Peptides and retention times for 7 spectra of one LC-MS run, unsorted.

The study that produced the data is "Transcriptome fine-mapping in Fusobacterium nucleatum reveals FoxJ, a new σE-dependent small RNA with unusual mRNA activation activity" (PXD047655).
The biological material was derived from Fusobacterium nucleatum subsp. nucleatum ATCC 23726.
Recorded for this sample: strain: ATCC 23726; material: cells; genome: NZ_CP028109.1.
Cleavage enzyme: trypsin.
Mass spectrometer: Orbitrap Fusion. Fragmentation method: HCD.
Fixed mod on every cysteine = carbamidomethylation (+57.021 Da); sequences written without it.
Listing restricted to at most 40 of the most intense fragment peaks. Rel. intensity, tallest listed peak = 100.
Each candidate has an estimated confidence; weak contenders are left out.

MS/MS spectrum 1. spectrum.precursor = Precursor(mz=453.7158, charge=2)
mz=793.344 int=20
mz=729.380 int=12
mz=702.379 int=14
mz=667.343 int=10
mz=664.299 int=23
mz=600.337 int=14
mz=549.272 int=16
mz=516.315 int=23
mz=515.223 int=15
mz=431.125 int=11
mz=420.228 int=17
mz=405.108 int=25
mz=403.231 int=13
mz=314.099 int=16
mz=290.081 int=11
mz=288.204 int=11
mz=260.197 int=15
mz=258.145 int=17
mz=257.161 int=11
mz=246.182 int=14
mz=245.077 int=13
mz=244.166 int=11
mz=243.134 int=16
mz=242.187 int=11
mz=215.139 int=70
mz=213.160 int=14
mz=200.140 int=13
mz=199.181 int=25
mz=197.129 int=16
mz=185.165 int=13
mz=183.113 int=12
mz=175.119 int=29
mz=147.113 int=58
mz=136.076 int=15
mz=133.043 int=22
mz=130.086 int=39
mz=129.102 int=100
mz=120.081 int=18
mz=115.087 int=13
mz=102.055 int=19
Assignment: LEDECIK [0.99]
Peak assignments:
mz=793.344 int=20 (y6)
mz=729.380 int=12 (?)
mz=702.379 int=14 (?)
mz=667.343 int=10 (?)
mz=664.299 int=23 (y5)
mz=600.337 int=14 (?)
mz=549.272 int=16 (y4)
mz=516.315 int=23 (?)
mz=515.223 int=15 (?)
mz=431.125 int=11 (?)
mz=420.228 int=17 (y3)
mz=405.108 int=25 (int. DEC)
mz=403.231 int=13 (?)
mz=314.099 int=16 (?)
mz=290.081 int=11 (?)
mz=288.204 int=11 (?)
mz=260.197 int=15 (y2)
mz=258.145 int=17 (?)
mz=257.161 int=11 (?)
mz=246.182 int=14 (?)
mz=245.077 int=13 (?)
mz=244.166 int=11 (?)
mz=243.134 int=16 (b2)
mz=242.187 int=11 (y2-H2O)
mz=215.139 int=70 (a2)
mz=213.160 int=14 (?)
mz=200.140 int=13 (?)
mz=199.181 int=25 (?)
mz=197.129 int=16 (?)
mz=185.165 int=13 (?)
mz=183.113 int=12 (?)
mz=175.119 int=29 (?)
mz=147.113 int=58 (y1)
mz=136.076 int=15 (?)
mz=133.043 int=22 (immonium C(cam))
mz=130.086 int=39 (y1-NH3)
mz=129.102 int=100 (y1-H2O)
mz=120.081 int=18 (?)
mz=115.087 int=13 (?)
mz=102.055 int=19 (immonium E)
RT (min): 36.7

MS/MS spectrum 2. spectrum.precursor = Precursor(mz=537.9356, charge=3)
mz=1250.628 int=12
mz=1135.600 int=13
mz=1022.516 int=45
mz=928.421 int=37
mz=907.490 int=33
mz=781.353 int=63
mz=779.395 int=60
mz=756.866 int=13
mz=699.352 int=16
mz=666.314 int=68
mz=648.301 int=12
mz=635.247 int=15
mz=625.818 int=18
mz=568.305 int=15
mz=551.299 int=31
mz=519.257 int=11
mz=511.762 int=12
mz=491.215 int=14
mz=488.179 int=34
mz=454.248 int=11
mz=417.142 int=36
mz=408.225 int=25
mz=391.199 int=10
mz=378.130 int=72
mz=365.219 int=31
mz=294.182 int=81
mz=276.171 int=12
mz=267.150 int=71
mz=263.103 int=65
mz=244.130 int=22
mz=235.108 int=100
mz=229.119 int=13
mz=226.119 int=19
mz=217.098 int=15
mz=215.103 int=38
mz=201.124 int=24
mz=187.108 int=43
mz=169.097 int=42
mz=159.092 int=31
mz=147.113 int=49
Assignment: VDFDLDKIEENFK [0.99]
Peak assignments:
mz=1250.628 int=12 (y10)
mz=1135.600 int=13 (y9)
mz=1022.516 int=45 (y8)
mz=928.421 int=37 (?)
mz=907.490 int=33 (y7)
mz=781.353 int=63 (?)
mz=779.395 int=60 (y6)
mz=756.866 int=13 (y12^2+)
mz=699.352 int=16 (y11^2+)
mz=666.314 int=68 (y5)
mz=648.301 int=12 (y5-H2O)
mz=635.247 int=15 (?)
mz=625.818 int=18 (y10^2+)
mz=568.305 int=15 (y9^2+)
mz=551.299 int=31 (?)
mz=519.257 int=11 (y4-H2O)
mz=511.762 int=12 (y8^2+)
mz=491.215 int=14 (int. DFDL)
mz=488.179 int=34 (?)
mz=454.248 int=11 (y7^2+)
mz=417.142 int=36 (?)
mz=408.225 int=25 (y3)
mz=391.199 int=10 (y3-NH3)
mz=378.130 int=72 (int. DFD)
mz=365.219 int=31 (?)
mz=294.182 int=81 (y2)
mz=276.171 int=12 (y2-H2O)
mz=267.150 int=71 (?)
mz=263.103 int=65 (int. DF)
mz=244.130 int=22 (int. DK)
mz=235.108 int=100 (int. DF-CO)
mz=229.119 int=13 (int. DL)
mz=226.119 int=19 (?)
mz=217.098 int=15 (?)
mz=215.103 int=38 (b2)
mz=201.124 int=24 (int. DL-CO)
mz=187.108 int=43 (a2)
mz=169.097 int=42 (?)
mz=159.092 int=31 (?)
mz=147.113 int=49 (y1)
Likely interfering peptide: FFDDWAFK (2+, m/z 538.25): y3 365.219, y4 551.299, y6 781.353, y7 928.421
RT (min): 102.2

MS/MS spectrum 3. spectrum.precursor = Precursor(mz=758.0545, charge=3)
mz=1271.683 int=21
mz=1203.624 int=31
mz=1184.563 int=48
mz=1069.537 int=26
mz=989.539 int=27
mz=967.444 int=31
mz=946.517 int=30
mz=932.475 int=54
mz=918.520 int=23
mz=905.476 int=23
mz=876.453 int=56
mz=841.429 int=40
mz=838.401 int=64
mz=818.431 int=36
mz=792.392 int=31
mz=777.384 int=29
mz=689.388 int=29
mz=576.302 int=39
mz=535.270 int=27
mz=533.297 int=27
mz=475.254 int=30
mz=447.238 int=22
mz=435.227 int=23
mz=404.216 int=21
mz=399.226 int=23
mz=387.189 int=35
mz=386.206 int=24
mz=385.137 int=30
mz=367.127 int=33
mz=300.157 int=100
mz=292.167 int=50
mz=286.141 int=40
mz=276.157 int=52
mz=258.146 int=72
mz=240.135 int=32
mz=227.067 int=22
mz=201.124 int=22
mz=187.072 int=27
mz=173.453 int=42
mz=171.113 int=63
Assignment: LGEYKGEVLVDHNELTAQEK [0.99]
Peak assignments:
mz=1271.683 int=21 (?)
mz=1203.624 int=31 (b11)
mz=1184.563 int=48 (y10)
mz=1069.537 int=26 (y9)
mz=989.539 int=27 (b9)
mz=967.444 int=31 (?)
mz=946.517 int=30 (?)
mz=932.475 int=54 (y8)
mz=918.520 int=23 (?)
mz=905.476 int=23 (y16^2+)
mz=876.453 int=56 (b8)
mz=841.429 int=40 (y15^2+)
mz=838.401 int=64 (?)
mz=818.431 int=36 (y7)
mz=792.392 int=31 (b14^2+)
mz=777.384 int=29 (b7)
mz=689.388 int=29 (y6)
mz=576.302 int=39 (y5)
mz=535.270 int=27 (y9^2+)
mz=533.297 int=27 (?)
mz=475.254 int=30 (y4)
mz=447.238 int=22 (?)
mz=435.227 int=23 (?)
mz=404.216 int=21 (y3)
mz=399.226 int=23 (int. GEVL)
mz=387.189 int=35 (y3-NH3)
mz=386.206 int=24 (y3-H2O)
mz=385.137 int=30 (?)
mz=367.127 int=33 (?)
mz=300.157 int=100 (b3)
mz=292.167 int=50 (int. YK)
mz=286.141 int=40 (int. GEV)
mz=276.157 int=52 (y2)
mz=258.146 int=72 (y2-H2O)
mz=240.135 int=32 (?)
mz=227.067 int=22 (?)
mz=201.124 int=22 (?)
mz=187.072 int=27 (int. GE)
mz=173.453 int=42 (?)
mz=171.113 int=63 (b2)
RT (min): 65.3

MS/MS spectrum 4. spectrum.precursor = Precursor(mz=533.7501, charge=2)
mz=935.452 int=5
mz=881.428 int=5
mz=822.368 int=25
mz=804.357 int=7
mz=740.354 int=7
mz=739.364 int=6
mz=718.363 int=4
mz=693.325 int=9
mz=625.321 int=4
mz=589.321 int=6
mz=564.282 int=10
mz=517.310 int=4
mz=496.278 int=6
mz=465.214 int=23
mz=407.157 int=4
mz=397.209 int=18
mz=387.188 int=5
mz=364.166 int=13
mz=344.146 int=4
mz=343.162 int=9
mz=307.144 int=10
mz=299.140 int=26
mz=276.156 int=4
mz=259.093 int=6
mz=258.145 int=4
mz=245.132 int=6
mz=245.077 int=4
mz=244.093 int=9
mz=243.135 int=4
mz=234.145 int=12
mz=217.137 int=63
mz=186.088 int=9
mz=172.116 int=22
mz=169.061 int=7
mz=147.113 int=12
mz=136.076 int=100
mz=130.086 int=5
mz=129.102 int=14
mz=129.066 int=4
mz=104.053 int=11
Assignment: MIEEVTGCK [0.99]
Peak assignments:
mz=935.452 int=5 (y8)
mz=881.428 int=5 (?)
mz=822.368 int=25 (y7)
mz=804.357 int=7 (y7-H2O)
mz=740.354 int=7 (?)
mz=739.364 int=6 (?)
mz=718.363 int=4 (?)
mz=693.325 int=9 (y6)
mz=625.321 int=4 (?)
mz=589.321 int=6 (?)
mz=564.282 int=10 (y5)
mz=517.310 int=4 (?)
mz=496.278 int=6 (?)
mz=465.214 int=23 (y4)
mz=407.157 int=4 (?)
mz=397.209 int=18 (?)
mz=387.188 int=5 (int. EVTG)
mz=364.166 int=13 (y3)
mz=344.146 int=4 (?)
mz=343.162 int=9 (?)
mz=307.144 int=10 (y2)
mz=299.140 int=26 (?)
mz=276.156 int=4 (?)
mz=259.093 int=6 (?)
mz=258.145 int=4 (int. VTG)
mz=245.132 int=6 (b2)
mz=245.077 int=4 (?)
mz=244.093 int=9 (?)
mz=243.135 int=4 (?)
mz=234.145 int=12 (?)
mz=217.137 int=63 (a2)
mz=186.088 int=9 (?)
mz=172.116 int=22 (?)
mz=169.061 int=7 (?)
mz=147.113 int=12 (y1)
mz=136.076 int=100 (?)
mz=130.086 int=5 (y1-NH3)
mz=129.102 int=14 (y1-H2O)
mz=129.066 int=4 (?)
mz=104.053 int=11 (immonium M)
RT (min): 45.2

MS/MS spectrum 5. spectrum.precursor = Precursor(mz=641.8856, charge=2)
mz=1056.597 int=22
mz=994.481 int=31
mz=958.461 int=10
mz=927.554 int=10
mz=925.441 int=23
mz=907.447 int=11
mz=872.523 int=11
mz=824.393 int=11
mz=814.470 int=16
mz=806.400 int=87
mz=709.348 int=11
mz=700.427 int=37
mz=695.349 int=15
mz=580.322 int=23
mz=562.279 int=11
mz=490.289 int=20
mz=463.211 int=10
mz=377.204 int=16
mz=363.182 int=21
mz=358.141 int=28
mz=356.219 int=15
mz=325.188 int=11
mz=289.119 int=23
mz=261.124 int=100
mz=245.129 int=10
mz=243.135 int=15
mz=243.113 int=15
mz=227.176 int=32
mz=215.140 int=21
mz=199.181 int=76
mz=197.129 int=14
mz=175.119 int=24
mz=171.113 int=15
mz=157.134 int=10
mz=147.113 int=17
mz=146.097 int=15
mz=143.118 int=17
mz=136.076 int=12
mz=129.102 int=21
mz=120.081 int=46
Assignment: IIELNPILTEK [0.99]
Peak assignments:
mz=1056.597 int=22 (y9)
mz=994.481 int=31 (?)
mz=958.461 int=10 (?)
mz=927.554 int=10 (y8)
mz=925.441 int=23 (?)
mz=907.447 int=11 (?)
mz=872.523 int=11 (?)
mz=824.393 int=11 (?)
mz=814.470 int=16 (y7)
mz=806.400 int=87 (?)
mz=709.348 int=11 (?)
mz=700.427 int=37 (y6)
mz=695.349 int=15 (?)
mz=580.322 int=23 (?)
mz=562.279 int=11 (?)
mz=490.289 int=20 (y4)
mz=463.211 int=10 (?)
mz=377.204 int=16 (y3)
mz=363.182 int=21 (?)
mz=358.141 int=28 (?)
mz=356.219 int=15 (b3)
mz=325.188 int=11 (int. LNP)
mz=289.119 int=23 (?)
mz=261.124 int=100 (?)
mz=245.129 int=10 (?)
mz=243.135 int=15 (?)
mz=243.113 int=15 (?)
mz=227.176 int=32 (b2)
mz=215.140 int=21 (?)
mz=199.181 int=76 (a2)
mz=197.129 int=14 (?)
mz=175.119 int=24 (?)
mz=171.113 int=15 (?)
mz=157.134 int=10 (?)
mz=147.113 int=17 (y1)
mz=146.097 int=15 (?)
mz=143.118 int=17 (?)
mz=136.076 int=12 (?)
mz=129.102 int=21 (y1-H2O)
mz=120.081 int=46 (?)
RT (min): 92.3

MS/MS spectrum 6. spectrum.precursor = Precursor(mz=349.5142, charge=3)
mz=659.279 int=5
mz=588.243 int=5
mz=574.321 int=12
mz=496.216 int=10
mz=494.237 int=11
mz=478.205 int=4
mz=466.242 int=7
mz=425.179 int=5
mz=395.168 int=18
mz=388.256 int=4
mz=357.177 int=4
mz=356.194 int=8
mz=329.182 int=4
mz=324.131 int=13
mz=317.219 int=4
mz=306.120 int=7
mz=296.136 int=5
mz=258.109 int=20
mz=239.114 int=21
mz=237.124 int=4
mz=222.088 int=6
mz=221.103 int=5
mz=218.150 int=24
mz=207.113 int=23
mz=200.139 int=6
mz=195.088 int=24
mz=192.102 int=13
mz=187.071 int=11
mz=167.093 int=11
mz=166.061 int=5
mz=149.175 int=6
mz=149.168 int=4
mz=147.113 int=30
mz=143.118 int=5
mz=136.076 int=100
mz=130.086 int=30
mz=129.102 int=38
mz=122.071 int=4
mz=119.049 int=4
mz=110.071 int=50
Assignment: AYTHGEAVAK [0.99]
Peak assignments:
mz=659.279 int=5 (b6)
mz=588.243 int=5 (?)
mz=574.321 int=12 (y6)
mz=496.216 int=10 (?)
mz=494.237 int=11 (?)
mz=478.205 int=4 (?)
mz=466.242 int=7 (?)
mz=425.179 int=5 (int. THGE)
mz=395.168 int=18 (int. HGEA)
mz=388.256 int=4 (y4)
mz=357.177 int=4 (int. GEAV)
mz=356.194 int=8 (y7^2+)
mz=329.182 int=4 (?)
mz=324.131 int=13 (int. HGE)
mz=317.219 int=4 (y3)
mz=306.120 int=7 (int. HGE-H2O)
mz=296.136 int=5 (int. THG)
mz=258.109 int=20 (int. GEA)
mz=239.114 int=21 (int. TH)
mz=237.124 int=4 (?)
mz=222.088 int=6 (?)
mz=221.103 int=5 (int. TH-H2O)
mz=218.150 int=24 (y2)
mz=207.113 int=23 (a2)
mz=200.139 int=6 (y2-H2O)
mz=195.088 int=24 (int. HG)
mz=192.102 int=13 (?)
mz=187.071 int=11 (int. GE)
mz=167.093 int=11 (int. HG-CO)
mz=166.061 int=5 (?)
mz=149.175 int=6 (?)
mz=149.168 int=4 (?)
mz=147.113 int=30 (y1)
mz=143.118 int=5 (?)
mz=136.076 int=100 (immonium Y)
mz=130.086 int=30 (y1-NH3)
mz=129.102 int=38 (y1-H2O)
mz=122.071 int=4 (?)
mz=119.049 int=4 (?)
mz=110.071 int=50 (immonium H)
RT (min): 25.0

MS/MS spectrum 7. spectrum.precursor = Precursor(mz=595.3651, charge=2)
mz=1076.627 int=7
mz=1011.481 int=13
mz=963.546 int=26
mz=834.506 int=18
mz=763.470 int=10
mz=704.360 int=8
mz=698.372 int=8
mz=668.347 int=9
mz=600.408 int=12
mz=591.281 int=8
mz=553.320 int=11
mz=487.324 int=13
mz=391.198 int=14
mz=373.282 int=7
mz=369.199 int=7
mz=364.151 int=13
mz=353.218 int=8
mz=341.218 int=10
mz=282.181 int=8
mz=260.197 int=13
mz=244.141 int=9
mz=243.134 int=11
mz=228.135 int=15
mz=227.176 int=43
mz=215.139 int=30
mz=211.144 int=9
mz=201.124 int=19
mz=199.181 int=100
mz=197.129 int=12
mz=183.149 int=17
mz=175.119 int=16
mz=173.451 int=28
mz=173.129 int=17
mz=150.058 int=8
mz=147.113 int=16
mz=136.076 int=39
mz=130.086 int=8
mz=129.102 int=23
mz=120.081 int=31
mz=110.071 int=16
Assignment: ILEAYLNILK [0.99]
Peak assignments:
mz=1076.627 int=7 (y9)
mz=1011.481 int=13 (?)
mz=963.546 int=26 (y8)
mz=834.506 int=18 (y7)
mz=763.470 int=10 (y6)
mz=704.360 int=8 (?)
mz=698.372 int=8 (?)
mz=668.347 int=9 (?)
mz=600.408 int=12 (y5)
mz=591.281 int=8 (?)
mz=553.320 int=11 (?)
mz=487.324 int=13 (y4)
mz=391.198 int=14 (int. YLN)
mz=373.282 int=7 (y3)
mz=369.199 int=7 (?)
mz=364.151 int=13 (int. EAY)
mz=353.218 int=8 (?)
mz=341.218 int=10 (int. LNI)
mz=282.181 int=8 (?)
mz=260.197 int=13 (y2)
mz=244.141 int=9 (?)
mz=243.134 int=11 (int. LE)
mz=228.135 int=15 (int. LN)
mz=227.176 int=43 (b2)
mz=215.139 int=30 (int. LE-CO)
mz=211.144 int=9 (?)
mz=201.124 int=19 (?)
mz=199.181 int=100 (a2)
mz=197.129 int=12 (?)
mz=183.149 int=17 (?)
mz=175.119 int=16 (?)
mz=173.451 int=28 (?)
mz=173.129 int=17 (?)
mz=150.058 int=8 (?)
mz=147.113 int=16 (y1)
mz=136.076 int=39 (immonium Y)
mz=130.086 int=8 (y1-NH3)
mz=129.102 int=23 (y1-H2O)
mz=120.081 int=31 (?)
mz=110.071 int=16 (?)
RT (min): 109.3